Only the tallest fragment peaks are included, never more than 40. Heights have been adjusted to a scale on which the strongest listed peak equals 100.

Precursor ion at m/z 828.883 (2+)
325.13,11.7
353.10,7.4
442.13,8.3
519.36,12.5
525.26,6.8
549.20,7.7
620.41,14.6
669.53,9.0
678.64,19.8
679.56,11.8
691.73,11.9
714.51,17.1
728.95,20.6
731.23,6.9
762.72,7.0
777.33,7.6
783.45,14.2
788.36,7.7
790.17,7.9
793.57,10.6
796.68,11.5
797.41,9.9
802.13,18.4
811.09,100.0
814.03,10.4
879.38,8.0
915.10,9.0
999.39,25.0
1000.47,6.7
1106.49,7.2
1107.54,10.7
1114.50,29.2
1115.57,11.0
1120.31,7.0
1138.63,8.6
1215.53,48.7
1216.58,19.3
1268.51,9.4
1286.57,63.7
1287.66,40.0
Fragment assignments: y5+ at 519.36, y6+ +T at 620.41, y7+ +Y at 783.45, y9+ +TD at 999.39, y10+ +D at 1114.50, y11+ +T at 1215.53, y12+ +A at 1286.57, y14++ +GI at 728.95, b5+ at 442.13, b11+ at 1138.63, y12-H2O+ at 1268.51, b4-H2O+ at 353.10, b6-H2O+ at 525.26, b11-H2O+ at 1120.31, a8+ at 731.23, y9+ isotope at 1000.47, y10+ isotope at 1115.57, y11+ isotope at 1216.58, y12+ isotope at 1287.66
Candidates:
1. EAGIATDTDYTDGSLK [almost certain, 99%]
Mods: none | Share of listed intensity explained: 53% | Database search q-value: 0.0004 | Precursor neutral mass: 1655.751 Da

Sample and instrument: Recorded for this sample: run type: fraction series; organism: Methanosaeta and Candidatus Velamenicoccus archaeovorus (enrichment culture); material: cells; medium: methanogenic medium with limonene as carbon source; fraction: gel slice 01. The proteins underwent trypsin digestion. Note that the data were acquired on LTQ Orbitrap Velos with CID fragmentation. Low-resolution MS/MS; allow 0.5 m/z on fragment masses.